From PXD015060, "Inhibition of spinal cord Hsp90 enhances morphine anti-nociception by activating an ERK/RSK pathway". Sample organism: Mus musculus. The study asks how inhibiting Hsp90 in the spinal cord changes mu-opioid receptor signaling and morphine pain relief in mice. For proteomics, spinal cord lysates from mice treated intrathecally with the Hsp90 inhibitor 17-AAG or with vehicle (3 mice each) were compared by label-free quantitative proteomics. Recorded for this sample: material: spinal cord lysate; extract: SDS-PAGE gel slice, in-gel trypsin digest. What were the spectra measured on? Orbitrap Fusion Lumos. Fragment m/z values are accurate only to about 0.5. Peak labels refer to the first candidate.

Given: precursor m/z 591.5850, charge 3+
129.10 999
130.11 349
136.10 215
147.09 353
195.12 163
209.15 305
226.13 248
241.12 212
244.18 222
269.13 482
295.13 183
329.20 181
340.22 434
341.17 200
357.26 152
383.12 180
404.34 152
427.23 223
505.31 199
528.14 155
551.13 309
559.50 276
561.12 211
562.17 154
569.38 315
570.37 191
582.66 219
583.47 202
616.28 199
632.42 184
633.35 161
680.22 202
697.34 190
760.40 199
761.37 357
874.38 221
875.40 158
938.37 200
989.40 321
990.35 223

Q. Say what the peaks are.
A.
- 147.09: y1 +K
- 569.38: y4 +M(+15.99)QM(+15.99)
- 697.34: y5 +Q
- 528.14: y8++ +ETQ
- 269.13: b2 +MH
- 340.22: b3 +A
- 427.23: b4 +S
- 129.10: y1-H2O
- 680.22: y5-NH3
- 241.12: a2
- 136.10: immonium Y

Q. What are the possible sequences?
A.
1. MHASYQETQQM(+15.99)QM(+15.99)K - secure, 99%